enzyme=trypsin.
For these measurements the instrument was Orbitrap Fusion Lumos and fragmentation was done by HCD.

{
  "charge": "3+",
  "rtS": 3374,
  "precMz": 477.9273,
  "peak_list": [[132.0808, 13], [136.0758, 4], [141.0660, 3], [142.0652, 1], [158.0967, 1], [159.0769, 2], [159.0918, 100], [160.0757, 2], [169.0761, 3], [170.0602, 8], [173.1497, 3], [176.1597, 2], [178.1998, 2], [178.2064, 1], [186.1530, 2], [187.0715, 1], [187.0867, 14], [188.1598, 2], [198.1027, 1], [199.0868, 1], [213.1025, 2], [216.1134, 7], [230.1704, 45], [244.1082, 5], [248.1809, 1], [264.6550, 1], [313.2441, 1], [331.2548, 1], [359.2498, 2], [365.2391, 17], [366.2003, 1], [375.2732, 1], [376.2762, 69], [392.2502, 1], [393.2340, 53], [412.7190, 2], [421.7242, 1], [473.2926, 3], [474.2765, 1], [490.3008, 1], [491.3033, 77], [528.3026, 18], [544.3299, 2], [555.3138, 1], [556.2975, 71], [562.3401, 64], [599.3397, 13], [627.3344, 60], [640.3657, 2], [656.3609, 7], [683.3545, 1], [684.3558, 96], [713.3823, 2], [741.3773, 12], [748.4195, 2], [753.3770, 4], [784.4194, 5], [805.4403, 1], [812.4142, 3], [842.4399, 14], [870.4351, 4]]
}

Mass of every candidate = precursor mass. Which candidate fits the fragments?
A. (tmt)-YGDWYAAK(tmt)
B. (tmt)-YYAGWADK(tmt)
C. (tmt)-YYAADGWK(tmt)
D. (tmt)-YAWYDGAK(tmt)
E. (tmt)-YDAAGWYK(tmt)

(tmt)-YYAGWADK(tmt), choice B.

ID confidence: very high
Labelled peaks: 159.09 [imm W]; 684.36 [b4]; 491.30 [y2]; 556.30 [b2]; 376.28 [y1]; 562.34 [y3]; 627.33 [b3]; 393.23 [b1]; 230.17 [intact tag]; 528.30 [a2]; 365.24 [a1]; 842.44 [a5]; 599.34 [a3]; 656.36 [a4]; 216.11 [GW-CO internal]; 244.11 [GW internal]; 136.08 [imm Y]; 870.44 [b5]; 473.29 [y2-H2O]; 748.42 [y4]; 544.33 [y3-H2O]; 159.08 [AD-CO internal]; 359.25 [y1-NH3]; 187.07 [AD internal]; 805.44 [y5]; 366.20 [y4-NH3^2]; 474.28 [y2-NH3]